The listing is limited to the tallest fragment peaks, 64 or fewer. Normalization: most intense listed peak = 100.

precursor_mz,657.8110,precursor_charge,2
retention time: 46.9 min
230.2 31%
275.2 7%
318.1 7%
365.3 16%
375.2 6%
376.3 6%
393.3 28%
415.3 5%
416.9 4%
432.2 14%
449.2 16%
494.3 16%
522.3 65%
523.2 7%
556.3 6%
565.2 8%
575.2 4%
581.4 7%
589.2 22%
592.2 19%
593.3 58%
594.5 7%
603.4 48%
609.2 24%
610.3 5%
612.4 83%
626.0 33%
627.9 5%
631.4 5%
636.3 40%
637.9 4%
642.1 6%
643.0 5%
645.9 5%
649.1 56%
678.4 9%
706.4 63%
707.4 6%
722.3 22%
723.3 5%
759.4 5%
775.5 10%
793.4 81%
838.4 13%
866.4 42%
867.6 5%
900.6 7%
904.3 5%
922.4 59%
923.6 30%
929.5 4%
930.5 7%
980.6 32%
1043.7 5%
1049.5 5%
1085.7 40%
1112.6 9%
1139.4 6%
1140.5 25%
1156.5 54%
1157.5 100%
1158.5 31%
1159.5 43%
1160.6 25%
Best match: [TMT6plex]-YEALC[Carbamidomethyl]GGC[Carbamidomethyl]R
Match probability: 99%
Also possible: n/a
Molecular formula: C51[13C]4H88N15[15N]O17S2; Theoretical neutral mass: 1313.6059 Da; Intensity explained: 54%; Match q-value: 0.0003; Protein match: Gamma-interferon-inducible lysosomal thiol reductase (IFI30, P13284); Location: 68-76; Residues whose order the peaks leave open: none
Marked peaks: 318.1: y2-NH3, 365.3: a1, 375.2: y3-NH3, 393.3: b1, 432.2: y4-NH3, 449.2: y4, 494.3: a2, 522.3: b2, 523.2: b2 M+1, 565.2: a3, 575.2: b3-H2O, 592.2: y5-NH3, 593.3: b3, 594.5: b3 M+1, 609.2: y5, 610.3: y5 M+1, 649.1: parent-H2O++, 678.4: a4, 706.4: b4, 707.4: b4 M+1, 722.3: y6, 723.3: y6 M+1, 793.4: y7, 838.4: a5, 866.4: b5, 867.6: b5 M+1, 904.3: y8-H2O, 922.4: y8, 923.6: y8 M+1, 980.6: b7, 1112.6: a8, 1140.5: b8

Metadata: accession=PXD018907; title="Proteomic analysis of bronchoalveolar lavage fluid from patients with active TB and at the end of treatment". Organism of origin: Homo sapiens. Conditions of this sample: material: bronchoalveolar lavage fluid supernatant; mixed groups: active TB pretreatment and end of treatment in one TMT set; extract: albumin and IgG depleted, C18 StageTip fractionated peptides; fraction: fraction 3. Proteins were proteolysed with trypsin. The instrument in this experiment was Orbitrap Fusion Lumos; ions were fragmented by CID. Fragment tolerance: 0.5 m/z.